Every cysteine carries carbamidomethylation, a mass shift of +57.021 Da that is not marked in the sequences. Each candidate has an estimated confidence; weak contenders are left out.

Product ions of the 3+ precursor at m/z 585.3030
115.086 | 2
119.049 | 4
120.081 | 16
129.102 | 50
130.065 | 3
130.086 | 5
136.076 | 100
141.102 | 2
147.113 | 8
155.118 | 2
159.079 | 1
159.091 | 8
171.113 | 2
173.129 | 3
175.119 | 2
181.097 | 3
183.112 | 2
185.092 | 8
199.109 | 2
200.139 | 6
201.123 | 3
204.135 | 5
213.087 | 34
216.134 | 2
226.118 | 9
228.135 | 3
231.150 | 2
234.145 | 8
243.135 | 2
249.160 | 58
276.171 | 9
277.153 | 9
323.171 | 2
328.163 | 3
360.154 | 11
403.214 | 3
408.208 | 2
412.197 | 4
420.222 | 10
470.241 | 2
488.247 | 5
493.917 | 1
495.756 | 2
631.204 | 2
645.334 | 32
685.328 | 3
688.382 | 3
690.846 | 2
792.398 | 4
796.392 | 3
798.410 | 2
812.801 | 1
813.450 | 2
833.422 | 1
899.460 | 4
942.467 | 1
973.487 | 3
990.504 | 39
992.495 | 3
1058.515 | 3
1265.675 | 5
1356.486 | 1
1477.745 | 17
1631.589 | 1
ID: YLPDFKPTFPQWSK, probability 0.99
Chemical formula: C87H120N18O21
Calculated mass: 1752.8875 Da
Error: -0.2 ppm
Explained intensity: 85%
Bonds covered: 9 of 13
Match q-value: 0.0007
Source protein: Cyclin-dependent kinase 1 (DASC09_031470, A0AAV5QMH8)
Measured neutral mass: 1752.887 Da
Residues whose order the peaks leave open: Y1-L2, F5-K6, P7-T8, P10-Q11
Annotated peaks:
120.08  imm F
129.10  y(1)-H2O+
130.09  y(1)-NH3+
136.08  imm Y
147.11  y(1)+
159.09  imm W
171.11  internal PT-CO
181.10  internal PT-H2O
185.09  internal PD-CO
199.11  internal PT
213.09  internal PD
216.13  y(2)-H2O+
226.12  internal PQ
234.15  y(2)+
249.16  a(2)+
276.17  internal FK
277.15  b(2)+
323.17  y(5)++
360.15  internal PDF
412.20  internal PQW
420.22  y(3)+
488.25  internal PDFK
495.76  y(8)++
645.33  y(5)+
690.85  y(11)++
792.40  y(6)+
973.49  y(8)-NH3+
990.50  y(8)+
1265.68  y(10)+
1477.75  y(12)+

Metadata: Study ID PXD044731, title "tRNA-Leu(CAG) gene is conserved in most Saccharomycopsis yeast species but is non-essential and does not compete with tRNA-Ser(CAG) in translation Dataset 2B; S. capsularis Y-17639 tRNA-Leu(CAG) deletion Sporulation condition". Organism: Saccharomycopsis capsularis. The sample: strain: NRRL Y-17639; genotype: tRNA-Leu(CAG) deletion; material: cells; treatment: sporulation condition; medium: YM agar; time: 24 days at 25 °C. The protease here was trypsin. Instrument = Q Exactive. Charge deconvolution was applied to those fragments whose charge was readable.